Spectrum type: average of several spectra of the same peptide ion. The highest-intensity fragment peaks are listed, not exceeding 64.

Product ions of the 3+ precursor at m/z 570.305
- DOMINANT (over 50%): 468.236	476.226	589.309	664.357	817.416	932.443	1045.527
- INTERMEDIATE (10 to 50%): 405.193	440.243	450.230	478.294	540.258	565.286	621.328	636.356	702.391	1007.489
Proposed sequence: EGPALPVLDDLIAEEK
Est. probability: 99%
Modifications: none; Monoisotopic mass: 1707.8931 Da; Explained intensity: 100%; Protein: Caffeoyl-CoA O-methyltransferase 1 (CCOAOMT1, Q9XGD6); Residues: 148-163; Order not fixed by the main ion series: E1-L5, E14-K16
Fragment annotation: 405.19 [y3 +EEK], 476.23 [y4 +A], 589.31 [y5 +I], 702.39 [y6 +L], 817.42 [y7 +D], 932.44 [y8 +D], 1045.53 [y9 +L], 621.33 [y11++ +PV], 468.24 [b5], 565.29 [b6 +P], 664.36 [b7 +V], 1007.49 [b10 +LDD], 450.23 [b5-H2O], 440.24 [a5], 636.36 [a7], 478.29 [internal PALPV], 540.26 [internal PVLDD]

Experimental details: Species: Zea mays. Dissociation method: CID.